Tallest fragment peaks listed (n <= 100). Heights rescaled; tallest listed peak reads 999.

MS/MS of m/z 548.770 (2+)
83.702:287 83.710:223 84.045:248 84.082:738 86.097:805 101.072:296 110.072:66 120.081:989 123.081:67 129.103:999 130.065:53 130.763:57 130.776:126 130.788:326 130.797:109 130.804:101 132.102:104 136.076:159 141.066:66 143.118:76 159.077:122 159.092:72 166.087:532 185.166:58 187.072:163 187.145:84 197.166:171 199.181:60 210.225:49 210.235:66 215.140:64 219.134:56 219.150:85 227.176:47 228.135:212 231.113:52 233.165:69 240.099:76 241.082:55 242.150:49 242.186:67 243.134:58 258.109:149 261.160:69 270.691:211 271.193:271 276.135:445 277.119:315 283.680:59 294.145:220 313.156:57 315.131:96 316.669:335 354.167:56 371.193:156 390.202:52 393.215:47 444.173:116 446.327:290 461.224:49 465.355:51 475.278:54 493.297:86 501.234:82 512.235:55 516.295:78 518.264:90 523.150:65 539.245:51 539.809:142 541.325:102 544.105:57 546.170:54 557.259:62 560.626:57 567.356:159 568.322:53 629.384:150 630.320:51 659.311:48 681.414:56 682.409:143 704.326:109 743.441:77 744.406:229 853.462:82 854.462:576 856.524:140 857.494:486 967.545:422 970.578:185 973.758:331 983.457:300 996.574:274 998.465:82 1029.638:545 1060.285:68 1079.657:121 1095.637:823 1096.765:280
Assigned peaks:
mz,ion
166.09,y1
294.15,y2
393.22,y3
187.07,b2
315.13,b3
444.17,b4
557.26,b5
704.33,b6
276.14,y2-H2O
277.12,y2-NH3
539.25,b5-H2O
159.08,a2
371.19,int(QEL)
390.20,int(ELF)
518.26,int(QELF)
84.05,E-H2O immonium
86.10,L/I immonium
101.07,Q immonium
120.08,F immonium
Suggested sequence: GEQELFVQF
ID confidence: 99%
Alternative assignments: none in contention
Modifications: none; Elemental formula: C51H73N11O16; Calculated monoisotopic mass: 1095.5237 Da; Cleavages seen: 7 of 8; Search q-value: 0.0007; Species: Homo sapiens

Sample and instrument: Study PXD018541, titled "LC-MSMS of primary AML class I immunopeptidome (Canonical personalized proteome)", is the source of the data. Sample: Homo sapiens. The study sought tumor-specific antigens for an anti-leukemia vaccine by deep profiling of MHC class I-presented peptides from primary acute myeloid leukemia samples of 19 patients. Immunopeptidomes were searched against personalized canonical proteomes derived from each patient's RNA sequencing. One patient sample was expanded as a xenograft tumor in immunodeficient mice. The sample: material: xenograft tumor from NSG mouse; clinical group: acute myeloid leukemia; extract: MHC class I peptides. Proteolytic digestion was not part of the sample preparation. Tandem mass spectra were obtained on Q Exactive HF.